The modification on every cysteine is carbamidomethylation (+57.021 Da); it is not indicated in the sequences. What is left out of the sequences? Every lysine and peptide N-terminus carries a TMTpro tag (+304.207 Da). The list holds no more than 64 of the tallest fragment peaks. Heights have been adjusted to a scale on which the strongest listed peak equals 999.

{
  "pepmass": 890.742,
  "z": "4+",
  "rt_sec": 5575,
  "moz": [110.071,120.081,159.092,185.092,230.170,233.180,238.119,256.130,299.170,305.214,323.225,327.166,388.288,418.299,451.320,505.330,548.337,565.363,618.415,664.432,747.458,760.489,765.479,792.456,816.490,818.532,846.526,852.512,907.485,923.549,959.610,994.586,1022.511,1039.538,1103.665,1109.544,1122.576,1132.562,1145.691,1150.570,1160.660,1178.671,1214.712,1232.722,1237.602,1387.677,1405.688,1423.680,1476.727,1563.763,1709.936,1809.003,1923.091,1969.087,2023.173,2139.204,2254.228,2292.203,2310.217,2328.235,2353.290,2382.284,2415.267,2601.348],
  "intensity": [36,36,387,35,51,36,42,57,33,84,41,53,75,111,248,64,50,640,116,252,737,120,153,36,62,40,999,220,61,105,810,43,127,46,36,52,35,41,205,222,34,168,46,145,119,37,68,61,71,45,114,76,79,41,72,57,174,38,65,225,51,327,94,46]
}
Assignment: LSLEVIWSPFDKDDQPSAASTVNK, 0.99
Chemical formula: C142[13C]21H258N32[15N]6O49
Explained intensity: 81%
Source protein: Rho family-interacting cell polarization regulator 1 (Ripor1, Q4FZU8)
Organism: Rattus norvegicus
Explained peaks:
  120.081 immonium F
  159.092 immonium W
  185.092 internal SP
  238.119 internal PSA-H2O
  256.130 internal PSA
  305.214 intact tag
  327.166 internal PSAA
  418.299 b1
  451.320 y1
  505.330 b2
  548.337 y2-NH3
  565.363 y2
  618.415 b3
  664.432 y3
  747.458 b4
  765.479 y4
  792.456 internal PFDK
  818.532 a5
  846.526 b5
  852.512 y5
  907.485 internal PFDKD
  923.549 y6
  959.610 b6
  994.586 y7
  1022.511 internal PFDKDD
  1145.691 b7
  1160.660 y9-H2O
  1178.671 y9
  1214.712 b8-H2O
  1232.722 b8
  1969.087 y13
  2139.204 b13
  2254.228 b14
  2310.217 y16-H2O
  2328.235 y16
  2382.284 b15
  2415.267 y17
  2601.348 y18

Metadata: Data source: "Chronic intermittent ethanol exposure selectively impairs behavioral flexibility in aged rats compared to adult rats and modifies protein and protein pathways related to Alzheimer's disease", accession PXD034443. Material from Rattus norvegicus was analysed. Sample conditions: material: hippocampus; time: aged (70 weeks old at start); tmt mix: ethanol gavage and water gavage rats; fraction: 13. Proteins were subjected to digestion with trypsin. Which instrument? Q Exactive HF.